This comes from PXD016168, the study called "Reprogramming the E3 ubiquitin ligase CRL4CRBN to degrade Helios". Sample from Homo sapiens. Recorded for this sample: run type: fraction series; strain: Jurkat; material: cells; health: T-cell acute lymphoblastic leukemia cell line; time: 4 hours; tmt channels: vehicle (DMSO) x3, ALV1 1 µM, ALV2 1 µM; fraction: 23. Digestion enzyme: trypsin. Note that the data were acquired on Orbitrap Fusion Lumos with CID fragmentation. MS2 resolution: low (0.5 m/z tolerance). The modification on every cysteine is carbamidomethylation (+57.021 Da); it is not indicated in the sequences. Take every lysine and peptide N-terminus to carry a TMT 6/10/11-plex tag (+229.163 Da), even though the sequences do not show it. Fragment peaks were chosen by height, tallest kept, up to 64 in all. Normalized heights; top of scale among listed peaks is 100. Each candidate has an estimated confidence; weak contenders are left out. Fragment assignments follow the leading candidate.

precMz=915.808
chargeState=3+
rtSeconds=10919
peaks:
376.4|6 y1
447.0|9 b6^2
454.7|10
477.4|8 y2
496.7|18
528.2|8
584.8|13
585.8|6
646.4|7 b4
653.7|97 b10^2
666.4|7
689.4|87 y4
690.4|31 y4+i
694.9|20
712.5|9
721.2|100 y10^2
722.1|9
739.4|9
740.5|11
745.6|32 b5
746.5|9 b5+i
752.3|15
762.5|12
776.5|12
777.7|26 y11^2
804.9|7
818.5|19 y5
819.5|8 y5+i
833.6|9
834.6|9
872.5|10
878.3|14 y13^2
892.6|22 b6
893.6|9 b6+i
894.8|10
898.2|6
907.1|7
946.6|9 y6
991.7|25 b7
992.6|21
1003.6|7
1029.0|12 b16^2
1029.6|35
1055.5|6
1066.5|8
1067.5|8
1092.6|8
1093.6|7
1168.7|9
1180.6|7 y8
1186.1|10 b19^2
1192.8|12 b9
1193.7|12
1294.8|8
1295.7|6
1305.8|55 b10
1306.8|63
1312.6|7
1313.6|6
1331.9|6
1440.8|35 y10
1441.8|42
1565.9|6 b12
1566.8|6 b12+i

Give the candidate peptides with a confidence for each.
DSITVFVSNLPYSM(ox)QEPDTK
P(correct): 0.99

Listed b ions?
b4, b5, b6, b7, b9, b10, b12, b16 and b19.